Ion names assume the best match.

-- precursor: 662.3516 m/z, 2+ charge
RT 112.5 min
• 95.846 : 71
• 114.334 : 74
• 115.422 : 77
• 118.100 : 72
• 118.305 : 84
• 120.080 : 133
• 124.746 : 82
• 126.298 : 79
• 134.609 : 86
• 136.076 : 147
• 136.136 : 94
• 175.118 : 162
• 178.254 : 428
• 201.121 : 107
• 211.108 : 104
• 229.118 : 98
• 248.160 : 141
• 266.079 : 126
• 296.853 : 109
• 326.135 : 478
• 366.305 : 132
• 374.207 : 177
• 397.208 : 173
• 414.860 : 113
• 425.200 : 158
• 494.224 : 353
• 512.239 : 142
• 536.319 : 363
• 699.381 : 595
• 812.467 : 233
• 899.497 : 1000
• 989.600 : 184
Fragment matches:
- y1 +R, 175.12
- y4 +FLT, 536.32
- y5 +Y, 699.38
- y6 +L, 812.47
- y7 +S, 899.50
- b2 +LN(-17.03), 211.11
- b3 +D, 326.14
- b4 +V, 425.20
- b5 +S, 512.24
- b5-H2O, 494.22
- a4, 397.21
- int. SL, 201.12
- imm F, 120.08
- imm Y, 136.08
Rank 1: LN(-17.03)DVSLYFLTR (70%)
Neutral mass: 1322.689 Da

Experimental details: Recorded for this sample: organism: Saccharomyces cerevisiae. The sample was digested using trypsin. Ions fragmented via HCD.